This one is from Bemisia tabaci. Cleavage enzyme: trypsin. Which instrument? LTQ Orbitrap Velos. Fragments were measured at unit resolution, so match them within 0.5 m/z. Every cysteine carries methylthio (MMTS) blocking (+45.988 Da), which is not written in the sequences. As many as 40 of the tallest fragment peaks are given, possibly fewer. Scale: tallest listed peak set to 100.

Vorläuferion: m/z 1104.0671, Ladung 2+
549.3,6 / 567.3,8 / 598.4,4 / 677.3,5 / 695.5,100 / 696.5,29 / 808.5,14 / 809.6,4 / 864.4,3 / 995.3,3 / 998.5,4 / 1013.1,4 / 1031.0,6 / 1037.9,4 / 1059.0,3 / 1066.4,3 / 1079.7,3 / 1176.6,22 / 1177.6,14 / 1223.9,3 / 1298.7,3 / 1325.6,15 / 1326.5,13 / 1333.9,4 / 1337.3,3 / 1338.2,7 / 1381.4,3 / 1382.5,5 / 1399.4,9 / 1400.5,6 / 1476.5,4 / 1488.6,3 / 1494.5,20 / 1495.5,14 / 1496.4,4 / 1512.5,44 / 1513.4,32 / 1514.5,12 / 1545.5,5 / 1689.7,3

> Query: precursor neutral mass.
The neutral mass is 2206.120 Da, from (m/z − 1.00728) × 2.

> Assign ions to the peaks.
598.4 -> y5, 677.3 -> y6-H2O, 695.5 -> y6, 696.5 -> y6 isotope, 808.5 -> y7, 809.6 -> y7 isotope, 864.4 -> b9-H2O, 1013.1 -> b10-H2O, 1176.6 -> y11, 1177.6 -> y11 isotope, 1325.6 -> y12, 1326.5 -> y12 isotope, 1381.4 -> b14-H2O, 1399.4 -> b14, 1400.5 -> b14 isotope, 1488.6 -> y13, 1494.5 -> b15-H2O, 1495.5 -> b15-H2O isotope, 1512.5 -> b15, 1513.4 -> b15 isotope, 1545.5 -> y14, 1689.7 -> y16

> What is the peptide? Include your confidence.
{"VISMSGSGYCPSAIIPPQLLK": 0.99}

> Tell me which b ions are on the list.
b14 and b15.

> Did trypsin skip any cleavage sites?
Zero.

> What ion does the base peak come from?
Peak at m/z 695.5, assigned y6: the last 6 residues (PPQLLK), charge 1+.